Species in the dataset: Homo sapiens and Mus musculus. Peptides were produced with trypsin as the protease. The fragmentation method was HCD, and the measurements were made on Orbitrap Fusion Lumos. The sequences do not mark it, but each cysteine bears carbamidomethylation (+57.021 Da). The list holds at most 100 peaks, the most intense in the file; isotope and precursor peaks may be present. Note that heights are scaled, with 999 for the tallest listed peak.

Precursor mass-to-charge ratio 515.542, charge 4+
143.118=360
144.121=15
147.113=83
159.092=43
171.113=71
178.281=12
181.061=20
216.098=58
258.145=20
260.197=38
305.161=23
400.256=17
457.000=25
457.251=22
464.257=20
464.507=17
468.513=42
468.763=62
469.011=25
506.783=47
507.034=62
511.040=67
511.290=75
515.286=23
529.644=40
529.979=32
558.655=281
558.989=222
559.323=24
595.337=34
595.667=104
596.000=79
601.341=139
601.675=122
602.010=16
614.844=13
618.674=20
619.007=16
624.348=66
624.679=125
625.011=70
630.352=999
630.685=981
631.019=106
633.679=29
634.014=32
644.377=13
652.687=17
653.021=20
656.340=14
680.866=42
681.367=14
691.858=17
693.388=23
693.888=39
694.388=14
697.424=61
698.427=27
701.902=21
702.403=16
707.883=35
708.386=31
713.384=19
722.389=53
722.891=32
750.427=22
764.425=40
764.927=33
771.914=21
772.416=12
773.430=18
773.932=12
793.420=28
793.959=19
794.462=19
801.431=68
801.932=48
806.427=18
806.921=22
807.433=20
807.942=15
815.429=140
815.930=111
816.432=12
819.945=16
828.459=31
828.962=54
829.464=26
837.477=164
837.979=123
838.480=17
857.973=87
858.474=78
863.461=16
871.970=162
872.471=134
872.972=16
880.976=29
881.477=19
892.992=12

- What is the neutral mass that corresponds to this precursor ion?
  2058.139 Da [(m/z − 1.00728) × 4].

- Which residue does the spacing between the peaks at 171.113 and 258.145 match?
  Taking the difference yields 87.032, in agreement with serine (S), residue mass 87.032.

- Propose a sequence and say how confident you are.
  GLSQSALPYRRSVPTWLK
Conf.: high, 99%

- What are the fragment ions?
  143.118 (a2) | 144.121 (a2+i) | 147.113 (y1) | 159.092 (immonium W) | 171.113 (b2) | 216.098 (int(SQ)) | 258.145 (b3) | 260.197 (y2) | 511.040 (precursor-18^4) | 511.290 (precursor-17^4) | 529.644 (y13^3) | 529.979 (y13^3+i) | 558.655 (y14^3) | 558.989 (y14^3+i) | 559.323 (y14^3+2i) | 601.341 (y15^3) | 601.675 (y15^3+i) | 602.010 (y15^3+2i) | 630.352 (y16^3) | 630.685 (y16^3+i) | 631.019 (y16^3+2i) | 644.377 (y5) | 693.388 (y11-17^2) | 701.902 (y11^2) | 702.403 (y11^2+i) | 793.959 (y13^2) | 794.462 (y13^2+i) | 828.962 (y14-17^2) | 829.464 (y14-17^2+i) | 837.477 (y14^2) | 837.979 (y14^2+i) | 838.480 (y14^2+2i) | 892.992 (y15-17^2)

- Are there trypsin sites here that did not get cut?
  2 missed: after R10 and R11.